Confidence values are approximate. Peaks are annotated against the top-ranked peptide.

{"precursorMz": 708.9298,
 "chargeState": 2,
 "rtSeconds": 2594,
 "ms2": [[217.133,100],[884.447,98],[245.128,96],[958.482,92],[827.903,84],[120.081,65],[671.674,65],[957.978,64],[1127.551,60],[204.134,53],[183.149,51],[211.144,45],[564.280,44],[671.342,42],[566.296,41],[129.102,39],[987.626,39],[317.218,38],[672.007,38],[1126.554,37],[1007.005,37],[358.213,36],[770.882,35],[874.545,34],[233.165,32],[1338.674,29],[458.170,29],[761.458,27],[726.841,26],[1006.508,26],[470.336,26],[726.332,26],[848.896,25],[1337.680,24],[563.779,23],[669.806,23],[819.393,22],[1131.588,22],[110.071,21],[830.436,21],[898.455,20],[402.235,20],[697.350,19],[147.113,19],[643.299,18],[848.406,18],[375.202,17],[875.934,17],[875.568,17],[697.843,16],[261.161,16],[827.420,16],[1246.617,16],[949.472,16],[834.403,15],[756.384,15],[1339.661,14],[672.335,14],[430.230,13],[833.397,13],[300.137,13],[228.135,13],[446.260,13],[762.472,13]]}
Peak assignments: 120.081 imm F, 129.102 y1-18, 147.113 y1, 402.235 a5, 430.230 b5, 470.336 y4, 761.458 y7, 874.545 y8, 987.626 y9
Peptide call: TGTGIILSGFPLIK
Estimated confidence: 90%
Molecular formula: C67H113N15O18 | Calculated mass: 1415.8388 Da | Matched intensity: 13% | Cleavages seen: 5 of 13 | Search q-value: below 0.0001 | Measured neutral mass: 1415.845 Da | Stretches of unproven order: T1-I5, S8-F10, P11-I13
Likely interfering peptide: IPFINFFDGFRTSHEIGK (3+, m/z 709.04): 204.134 y2, 211.144 b2, 317.218 y3, 358.213 b3, 446.260 y4, 1131.588 y10, 1246.617 y11

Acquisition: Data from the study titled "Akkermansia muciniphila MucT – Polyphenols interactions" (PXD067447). The sample under study is from Akkermansia muciniphila ATCC BAA-835. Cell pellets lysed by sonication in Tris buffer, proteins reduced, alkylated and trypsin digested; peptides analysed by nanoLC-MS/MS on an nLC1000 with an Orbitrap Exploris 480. Recorded for this sample: strain: MucT (ATCC BAA-835); material: cells; medium: basal medium; treatment: vehicle control; time: 21 h. Proteins were digested with trypsin. The peptide ions were fragmented by HCD; the mass spectrometer was Orbitrap Exploris 480.